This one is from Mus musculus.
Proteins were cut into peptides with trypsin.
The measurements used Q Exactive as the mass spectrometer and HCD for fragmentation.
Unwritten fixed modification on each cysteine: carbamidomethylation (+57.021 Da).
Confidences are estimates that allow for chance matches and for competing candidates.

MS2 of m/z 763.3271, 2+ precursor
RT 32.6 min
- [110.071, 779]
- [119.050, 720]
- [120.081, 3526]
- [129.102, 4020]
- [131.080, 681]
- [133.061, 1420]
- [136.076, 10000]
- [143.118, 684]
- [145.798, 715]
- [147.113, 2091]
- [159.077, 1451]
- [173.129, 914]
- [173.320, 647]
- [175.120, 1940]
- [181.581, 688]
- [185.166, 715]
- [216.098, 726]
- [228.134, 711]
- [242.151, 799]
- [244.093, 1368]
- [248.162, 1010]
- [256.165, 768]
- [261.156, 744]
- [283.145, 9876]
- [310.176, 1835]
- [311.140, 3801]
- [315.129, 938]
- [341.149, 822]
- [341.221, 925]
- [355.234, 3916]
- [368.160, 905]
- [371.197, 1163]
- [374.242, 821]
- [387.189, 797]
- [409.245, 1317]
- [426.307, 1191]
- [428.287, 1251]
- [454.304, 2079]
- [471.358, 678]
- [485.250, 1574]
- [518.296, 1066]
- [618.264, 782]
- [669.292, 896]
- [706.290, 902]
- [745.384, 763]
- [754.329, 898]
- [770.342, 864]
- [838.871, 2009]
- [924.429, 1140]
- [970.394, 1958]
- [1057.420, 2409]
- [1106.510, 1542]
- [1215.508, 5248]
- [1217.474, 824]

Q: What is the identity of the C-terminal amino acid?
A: Lysine (K).

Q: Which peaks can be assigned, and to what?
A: imm Y = 136.08; a2 = 283.15; y11 = 1215.51; y1-H2O = 129.10; b2 = 311.14; imm F = 120.08; y9 = 1057.42; y1 = 147.11; y8 = 970.39; GT internal = 159.08; y2 = 248.16; b3 = 368.16; SQ internal = 216.10; GT-CO internal = 131.08

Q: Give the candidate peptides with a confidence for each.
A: YFGTSSSQCMETK 0.99

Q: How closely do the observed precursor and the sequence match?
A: Referenced to the computed m/z of 763.3185, the error is +11.2 ppm.

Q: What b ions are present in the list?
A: b2 and b3.

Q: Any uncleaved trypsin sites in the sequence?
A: None present.

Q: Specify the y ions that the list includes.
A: y1, y2, y8, y9 and y11.